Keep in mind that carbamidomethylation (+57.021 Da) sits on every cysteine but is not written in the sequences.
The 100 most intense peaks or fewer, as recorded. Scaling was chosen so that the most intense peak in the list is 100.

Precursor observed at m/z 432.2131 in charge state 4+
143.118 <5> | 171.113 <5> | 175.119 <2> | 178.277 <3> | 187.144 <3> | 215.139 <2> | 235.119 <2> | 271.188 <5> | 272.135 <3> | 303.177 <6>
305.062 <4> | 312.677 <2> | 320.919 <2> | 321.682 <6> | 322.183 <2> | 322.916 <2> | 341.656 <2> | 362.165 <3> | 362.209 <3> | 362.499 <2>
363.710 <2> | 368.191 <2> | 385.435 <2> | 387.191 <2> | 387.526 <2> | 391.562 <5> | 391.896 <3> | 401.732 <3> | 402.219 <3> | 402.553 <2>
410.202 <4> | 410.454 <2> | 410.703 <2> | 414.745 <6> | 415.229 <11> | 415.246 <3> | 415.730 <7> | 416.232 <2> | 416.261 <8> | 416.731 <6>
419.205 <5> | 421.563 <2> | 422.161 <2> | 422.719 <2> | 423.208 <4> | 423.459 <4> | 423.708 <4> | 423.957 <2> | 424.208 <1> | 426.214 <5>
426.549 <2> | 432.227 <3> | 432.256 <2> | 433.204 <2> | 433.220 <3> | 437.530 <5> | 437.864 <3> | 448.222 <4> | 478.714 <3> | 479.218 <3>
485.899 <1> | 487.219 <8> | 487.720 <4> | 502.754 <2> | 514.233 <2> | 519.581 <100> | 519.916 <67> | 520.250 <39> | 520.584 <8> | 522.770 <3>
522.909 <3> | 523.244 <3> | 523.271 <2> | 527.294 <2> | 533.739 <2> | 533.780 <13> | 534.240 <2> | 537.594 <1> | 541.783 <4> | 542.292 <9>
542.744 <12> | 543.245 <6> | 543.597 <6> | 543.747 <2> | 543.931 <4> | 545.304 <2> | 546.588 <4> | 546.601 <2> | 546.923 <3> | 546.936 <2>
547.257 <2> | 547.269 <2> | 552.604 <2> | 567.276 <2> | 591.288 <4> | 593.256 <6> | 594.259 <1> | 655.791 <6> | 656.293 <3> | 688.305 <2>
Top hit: PPKEDDHHAGPELQR, 99%
Chemical formula: C73H112N24O25; Theoretical neutral mass: 1724.8230 Da; Error: +0.1 ppm; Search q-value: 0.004; Protein: Sodium bicarbonate cotransporter 3 (Slc4a7, Q8BTY2); Protein's organism: Mus musculus; Observed mass: 1724.823 Da; Residues the ladder does not order: P2-D5
Peaks accounted for:
- 175.119: y1
- 303.177: y2
- 416.261: y3
- 545.304: y4
- 321.682: y5(2+)
- 522.770: y9(2+)
- 387.191: y10(3+)
- 543.597: y14(3+)
- 567.276: b5
- 341.656: b6(2+)
- 478.714: b8(2+)
- 514.233: b9(2+)
- 542.744: b10(2+)
- 362.165: b10(3+)
- 655.791: b12(2+)
- 437.530: b12(3+)
- 527.294: y4-H2O
- 312.677: y5-H2O(2+)
- 533.739: b10-H2O(2+)
- 322.183: y5(2+) iso1
- 362.499: b10(3+) iso1
- 387.526: y10(3+) iso1
- 437.864: b12(3+) iso1
- 479.218: b8(2+) iso1
- 523.271: y9(2+) iso1
- 534.240: b10-H2O(2+) iso1
- 543.245: b10(2+) iso1
- 543.747: b10(2+) iso2
- 543.931: y14(3+) iso1
- 656.293: b12(2+) iso1

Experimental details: The sample was prepared from Mus musculus. The sample: material: hippocampal synaptosomes; treatment: DSSO cross-linking. Proteolysis was carried out with trypsin. The peptide ions were fragmented by CID; the mass spectrometer was LTQ Orbitrap.